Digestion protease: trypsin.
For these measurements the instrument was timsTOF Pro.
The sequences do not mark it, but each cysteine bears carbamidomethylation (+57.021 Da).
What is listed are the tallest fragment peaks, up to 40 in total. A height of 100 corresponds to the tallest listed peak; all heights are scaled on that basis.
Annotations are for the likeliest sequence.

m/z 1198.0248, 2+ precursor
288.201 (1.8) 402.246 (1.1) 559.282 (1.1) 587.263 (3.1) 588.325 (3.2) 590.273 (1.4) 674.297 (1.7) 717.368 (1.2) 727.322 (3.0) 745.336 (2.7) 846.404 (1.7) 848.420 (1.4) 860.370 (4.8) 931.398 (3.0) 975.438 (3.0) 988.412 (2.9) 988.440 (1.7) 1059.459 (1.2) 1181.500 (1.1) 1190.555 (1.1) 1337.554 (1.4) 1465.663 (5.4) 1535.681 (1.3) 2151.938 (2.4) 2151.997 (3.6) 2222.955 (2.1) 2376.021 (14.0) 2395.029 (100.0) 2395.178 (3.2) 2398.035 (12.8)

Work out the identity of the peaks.
- y2, 288.201
- y3, 402.246
- b6, 587.263
- y4, 588.325
- b7, 674.297
- y5, 717.368
- b8-18, 727.322
- b8, 745.336
- y6, 846.404
- b9, 860.370
- b10, 931.398
- y7, 975.438
- b11, 988.412
- b12, 1059.459
- y13, 1535.681
- y19, 2151.938
- y20, 2222.955
- prec, 2395.029

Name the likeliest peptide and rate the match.
TAAVDESADAGAEMTEEEWNLR
Confidence: 0.99

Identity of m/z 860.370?
The peak at m/z 860.370 is the ion b9, which here means the first 9 residues (TAAVDESAD), charge 1+.

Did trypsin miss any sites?
Count: 0.

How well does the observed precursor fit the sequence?
Error +2.9 ppm vs. calculated m/z 1198.0214.